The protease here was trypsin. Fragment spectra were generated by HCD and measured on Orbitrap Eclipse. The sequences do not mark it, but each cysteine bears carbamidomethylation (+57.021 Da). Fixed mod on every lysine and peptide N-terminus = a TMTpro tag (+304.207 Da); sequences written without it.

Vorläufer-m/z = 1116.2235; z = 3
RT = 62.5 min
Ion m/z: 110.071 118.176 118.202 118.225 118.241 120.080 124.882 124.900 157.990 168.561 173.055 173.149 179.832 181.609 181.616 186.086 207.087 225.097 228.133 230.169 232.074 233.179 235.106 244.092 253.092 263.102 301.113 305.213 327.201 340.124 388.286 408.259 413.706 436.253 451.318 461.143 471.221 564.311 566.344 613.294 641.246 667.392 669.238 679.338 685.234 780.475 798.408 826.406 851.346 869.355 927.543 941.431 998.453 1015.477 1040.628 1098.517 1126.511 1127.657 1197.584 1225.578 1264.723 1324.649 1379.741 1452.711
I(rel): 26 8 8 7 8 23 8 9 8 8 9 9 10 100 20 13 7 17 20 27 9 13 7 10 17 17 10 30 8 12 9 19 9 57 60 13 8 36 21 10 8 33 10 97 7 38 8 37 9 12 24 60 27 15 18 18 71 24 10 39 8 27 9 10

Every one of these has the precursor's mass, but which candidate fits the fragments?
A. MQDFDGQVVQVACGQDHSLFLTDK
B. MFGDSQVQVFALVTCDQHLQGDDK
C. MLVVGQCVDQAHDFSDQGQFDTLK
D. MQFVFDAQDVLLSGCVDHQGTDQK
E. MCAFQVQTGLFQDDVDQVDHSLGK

Best fit: A
Series b and y, matched ions: 19 for A, 4 for B, 4 for C, 3 for D and 2 for E.

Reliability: 99%
Identified fragments: y(1) at 451.318, y(2) at 566.344, y(3) at 667.392, y(4) at 780.475, y(5) at 927.543, y(6) at 1040.628, y(7) at 1127.657, y(8) at 1264.723, y(9) at 1379.741, b(1) at 436.253, b(2) at 564.311, b(3) at 679.338, b(4) at 826.406, b(5) at 941.431, b(6) at 998.453, b(7) at 1126.511, b(8) at 1225.578, b(9) at 1324.649, b(10) at 1452.711, a(1) at 408.259, a(4) at 798.408, a(7) at 1098.517, a(8) at 1197.584, internal-DG at 173.055, internal-GQ at 186.086, internal-HS-H2O at 207.087, internal-HS at 225.097, internal-QV at 228.133, internal-AC at 232.074, internal-DF-CO at 235.106, internal-QD at 244.092, internal-DH at 253.092, internal-DF at 263.102, internal-DGQ at 301.113, internal-QVV at 327.201, internal-DHS at 340.124, internal-CGQD at 461.143, Imm-H at 110.071, Imm-F at 120.080, intact tag at 305.213